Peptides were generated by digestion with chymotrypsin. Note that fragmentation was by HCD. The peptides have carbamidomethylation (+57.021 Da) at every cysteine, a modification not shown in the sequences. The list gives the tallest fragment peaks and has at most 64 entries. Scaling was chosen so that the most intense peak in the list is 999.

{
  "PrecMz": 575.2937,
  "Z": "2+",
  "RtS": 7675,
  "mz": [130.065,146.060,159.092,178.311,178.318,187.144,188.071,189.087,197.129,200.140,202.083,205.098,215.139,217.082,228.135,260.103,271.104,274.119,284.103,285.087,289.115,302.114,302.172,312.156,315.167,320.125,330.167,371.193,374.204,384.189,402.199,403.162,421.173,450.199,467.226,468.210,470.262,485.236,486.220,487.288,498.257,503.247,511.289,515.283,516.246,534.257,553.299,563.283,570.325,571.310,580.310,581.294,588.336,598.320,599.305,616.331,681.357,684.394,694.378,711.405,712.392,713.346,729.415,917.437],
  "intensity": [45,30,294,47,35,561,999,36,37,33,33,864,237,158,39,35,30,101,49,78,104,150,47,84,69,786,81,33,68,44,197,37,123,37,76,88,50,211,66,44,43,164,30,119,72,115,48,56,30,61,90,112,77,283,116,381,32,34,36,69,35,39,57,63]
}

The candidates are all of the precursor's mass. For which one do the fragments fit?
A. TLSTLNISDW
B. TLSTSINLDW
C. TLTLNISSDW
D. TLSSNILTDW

D.

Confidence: confident
Assigned peaks: 205.098 is y1+; 320.125 is y2+; 187.144 is a2+; 616.331 is b6+; 159.092 is immonium W; 598.320 is b6-H2O+; 215.139 is b2+; 485.236 is b5-H2O+; 402.199 is internal-LSSN; 503.247 is b5+; 217.082 is internal-TD; 302.114 is y2-H2O+; 421.173 is y3+; 599.305 is b6-NH3+; 534.257 is y4+; 289.115 is internal-SSN; 312.156 is internal-LTD-H2O; 330.167 is internal-LTD; 588.336 is a6+; 516.246 is y4-H2O+; 711.405 is b7-H2O+; 315.167 is internal-SNI; 486.220 is b5-NH3+; 917.437 is y8-H2O+; 729.415 is b7+; 302.172 is b3+; 228.135 is internal-NI; 403.162 is y3-H2O+; 197.129 is b2-H2O+; 189.087 is internal-TD-CO; 712.392 is b7-NH3+; 371.193 is b4-H2O+; 202.083 is internal-SN; 200.140 is internal-NI-CO; 271.104 is internal-SSN-H2O